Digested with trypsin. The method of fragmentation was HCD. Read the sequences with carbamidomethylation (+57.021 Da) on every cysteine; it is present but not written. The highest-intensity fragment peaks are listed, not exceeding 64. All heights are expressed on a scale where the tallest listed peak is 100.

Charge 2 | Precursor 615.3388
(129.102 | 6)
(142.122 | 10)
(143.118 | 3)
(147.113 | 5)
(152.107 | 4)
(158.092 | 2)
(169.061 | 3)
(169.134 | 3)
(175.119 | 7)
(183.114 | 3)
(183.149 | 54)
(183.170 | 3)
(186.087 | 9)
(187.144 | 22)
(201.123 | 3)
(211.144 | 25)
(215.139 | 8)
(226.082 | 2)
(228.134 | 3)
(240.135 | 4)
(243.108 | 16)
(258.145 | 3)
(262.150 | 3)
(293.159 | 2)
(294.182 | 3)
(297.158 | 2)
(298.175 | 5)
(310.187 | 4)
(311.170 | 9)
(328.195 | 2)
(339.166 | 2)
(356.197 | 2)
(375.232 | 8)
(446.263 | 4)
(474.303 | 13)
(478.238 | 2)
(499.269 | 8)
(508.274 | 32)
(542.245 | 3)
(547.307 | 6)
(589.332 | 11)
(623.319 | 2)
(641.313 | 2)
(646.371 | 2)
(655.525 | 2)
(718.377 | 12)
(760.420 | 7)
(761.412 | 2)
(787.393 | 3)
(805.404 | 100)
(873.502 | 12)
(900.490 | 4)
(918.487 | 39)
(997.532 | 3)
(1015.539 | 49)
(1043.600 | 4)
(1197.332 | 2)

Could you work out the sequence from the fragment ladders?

With a charge of 2+, the precursor at m/z 615.3388 amounts to 1228.663 Da as a neutral molecule.

y ladder from the C-terminus, baseline water + proton = 19.018:
y1 175.119: +156.101 = R
y2 262.150: +87.031 = S
y3 375.232: +113.082 = L/I
y4 474.303: +99.071 = V
y5 589.332: +115.029 = D
y6 718.377: +129.045 = E
y7 805.404: +87.027 = S
y8 918.487: +113.083 = L/I
y9 1015.539: +97.052 = P
MH+ exceeds the last y ion by 214.13, corresponding to perhaps L/I + T (order unknown)

Together the steps give <gap 214.13>PLSEDVLSR, with each open stretch written as its mass. L stands for leucine or isoleucine, which have the same mass.

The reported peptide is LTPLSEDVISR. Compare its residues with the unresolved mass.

214.13 = LT (calculated 214.132)
The peptide's calculated mass is 1228.666 Da.

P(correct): 0.99
Fragment assignments: y1 at 175.119, y2 at 262.150, y3 at 375.232, y4 at 474.303, y5 at 589.332, y6 at 718.377, y7 at 805.404, y8 at 918.487, y9 at 1015.539, y9 2+ at 508.274, b2 at 215.139, y1-NH3 at 158.092, y7-H2O at 787.393, y9-H2O at 997.532, y9-H2O 2+ at 499.269, b3-H2O at 294.182, a2 at 187.144, int(LS-H2O) at 183.114, int(PL-CO) at 183.149, int(LS) at 201.123, int(PL) at 211.144, int(PLS) at 298.175, int(PLSED) at 542.245, int(PLSEDV) at 641.313